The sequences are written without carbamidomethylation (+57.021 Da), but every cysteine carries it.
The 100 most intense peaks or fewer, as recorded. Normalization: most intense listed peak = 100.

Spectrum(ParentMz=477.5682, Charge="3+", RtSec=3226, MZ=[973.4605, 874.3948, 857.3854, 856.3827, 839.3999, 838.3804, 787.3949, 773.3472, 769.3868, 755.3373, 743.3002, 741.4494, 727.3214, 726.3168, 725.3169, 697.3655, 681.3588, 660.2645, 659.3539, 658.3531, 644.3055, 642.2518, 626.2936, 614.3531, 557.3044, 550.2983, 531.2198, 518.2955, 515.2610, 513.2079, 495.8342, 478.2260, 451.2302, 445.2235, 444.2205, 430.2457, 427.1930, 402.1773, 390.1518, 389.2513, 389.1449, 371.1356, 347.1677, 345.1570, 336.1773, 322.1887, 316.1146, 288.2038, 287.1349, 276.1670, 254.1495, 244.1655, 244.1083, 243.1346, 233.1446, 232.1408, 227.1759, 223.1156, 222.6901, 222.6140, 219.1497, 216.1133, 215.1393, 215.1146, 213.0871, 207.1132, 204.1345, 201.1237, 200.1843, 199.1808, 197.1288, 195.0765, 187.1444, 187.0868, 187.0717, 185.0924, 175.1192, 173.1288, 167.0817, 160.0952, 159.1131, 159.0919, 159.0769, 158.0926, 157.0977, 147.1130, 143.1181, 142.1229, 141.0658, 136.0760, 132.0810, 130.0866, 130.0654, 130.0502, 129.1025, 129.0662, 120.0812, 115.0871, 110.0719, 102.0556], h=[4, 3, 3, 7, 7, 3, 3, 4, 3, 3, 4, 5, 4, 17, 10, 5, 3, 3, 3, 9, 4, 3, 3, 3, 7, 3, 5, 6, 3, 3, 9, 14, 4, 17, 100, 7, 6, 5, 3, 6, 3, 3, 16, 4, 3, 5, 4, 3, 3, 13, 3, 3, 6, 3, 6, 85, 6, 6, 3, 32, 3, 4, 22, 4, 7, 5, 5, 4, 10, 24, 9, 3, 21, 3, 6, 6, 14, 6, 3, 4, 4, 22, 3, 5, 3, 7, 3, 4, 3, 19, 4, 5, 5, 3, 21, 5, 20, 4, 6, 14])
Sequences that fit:
1) ITGWGEETLPDGR, firm
Mods: none; Chemical formula: C62H95N17O22; Calculated mass: 1429.6838 Da; Precursor mass error: -0.7 ppm; Intensity explained: 59%; Bond coverage: 10 of 12; Taxon: Homo sapiens; Residues whose order the peaks leave open: I1-T2, G3-W4
Fragment matches:
175.1192,y1+
232.1408,y2+
347.1677,y3+
444.2205,y4+
222.6140,y4++
557.3044,y5+
658.3531,y6+
787.3949,y7+
973.4605,y9+
215.1393,b2+
515.2610,b5+
644.3055,b6+
773.3472,b7+
874.3948,b8+
158.0926,y1-NH3+
215.1146,y2-NH3+
427.1930,y4-NH3+
769.3868,y7-H2O+
197.1288,b2-H2O+
254.1495,b3-H2O+
626.2936,b6-H2O+
755.3373,b7-H2O+
856.3827,b8-H2O+
187.1444,a2+
244.1655,a3+
141.0658,int. TG-H2O
159.0769,int. TG
185.0924,int. PD-CO
187.0717,int. GE
213.0871,int. PD
216.1133,int. GW-CO
244.1083,int. GW
316.1146,int. GEE
345.1570,int. TGW
402.1773,int. TGWG
102.0556,imm. E
159.0919,imm. W
160.0952,imm. W 13C
223.1156,y4++ 13C
233.1446,y2+ 13C
445.2235,y4+ 13C
659.3539,y6+ 13C
857.3854,b8-H2O+ 13C

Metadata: Taxon: Homo sapiens. Experimental condition: material: bladder tissue; method: LC-MS/MS, Q Exactive HF. The proteins underwent trypsin digestion. The spectra were recorded with HCD fragmentation.